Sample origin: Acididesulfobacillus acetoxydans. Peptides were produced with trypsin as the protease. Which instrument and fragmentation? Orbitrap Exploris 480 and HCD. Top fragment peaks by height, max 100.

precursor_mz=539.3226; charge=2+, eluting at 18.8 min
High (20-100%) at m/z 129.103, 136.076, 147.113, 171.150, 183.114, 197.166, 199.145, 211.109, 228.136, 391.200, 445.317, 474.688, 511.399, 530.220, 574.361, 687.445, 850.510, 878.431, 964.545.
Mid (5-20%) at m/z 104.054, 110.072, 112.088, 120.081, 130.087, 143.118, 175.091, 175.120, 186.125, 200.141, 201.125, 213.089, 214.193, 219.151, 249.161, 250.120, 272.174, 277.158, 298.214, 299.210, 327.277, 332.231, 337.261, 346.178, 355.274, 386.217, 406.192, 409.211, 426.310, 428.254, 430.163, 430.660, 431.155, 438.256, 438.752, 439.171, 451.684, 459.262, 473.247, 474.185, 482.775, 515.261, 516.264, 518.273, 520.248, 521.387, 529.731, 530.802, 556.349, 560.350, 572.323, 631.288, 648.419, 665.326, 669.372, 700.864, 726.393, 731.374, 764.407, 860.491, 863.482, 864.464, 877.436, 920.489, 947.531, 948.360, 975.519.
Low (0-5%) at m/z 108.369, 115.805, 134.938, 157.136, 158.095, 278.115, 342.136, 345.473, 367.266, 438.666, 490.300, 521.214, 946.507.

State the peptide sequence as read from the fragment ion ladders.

Precursor at m/z 539.3226 and 2+, hence neutral mass 1076.631 Da.

y ladder, starting at 19.018 for water plus a proton, read from the C-terminus:
y1 147.113: +128.095 = K
y3 332.231: +185.118 = maybe G + K; order not shown
y4 445.317: +113.086 = L/I
y5 574.361: +129.044 = E
y6 687.445: +113.084 = L/I
y7 850.510: +163.065 = Y
y8 964.545: +114.035 = N
From the last y ion to the whole peptide (MH+): 113.09 = L/I

The b series goes from the N-terminus, and its starting value is a proton (1.007):
b2 228.136: +227.129 = maybe A + R, or L/I + N, or Q + V; order not shown
b3 391.200: +163.064 = Y

Combined: LNYLEL{185.118}K. These steps give only the mass of each gap. Leu and Ile weigh the same, so both are written L.

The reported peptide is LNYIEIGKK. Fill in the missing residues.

185.118: GK, 185.116 by calculation
Its calculated mass is 1076.623 Da, and the precursor gives 1076.631.

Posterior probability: 99%
Peak assignments: y1-H2O+ (129.103); y1-NH3+ (130.087); Y immonium (136.076); y1+ (147.113); a2+ (200.141); b2-NH3+ (211.109); b2+ (228.136); internal IGK (299.210); y3+ (332.231); b3+ (391.200); internal EIGK (428.254); y4+ (445.317); y8++ (482.775); parent-NH3++ (530.802); y5-H2O+ (556.349); y5+ (574.361); y6+ (687.445); y7+ (850.510); y8-NH3+ (947.531); y8+ (964.545)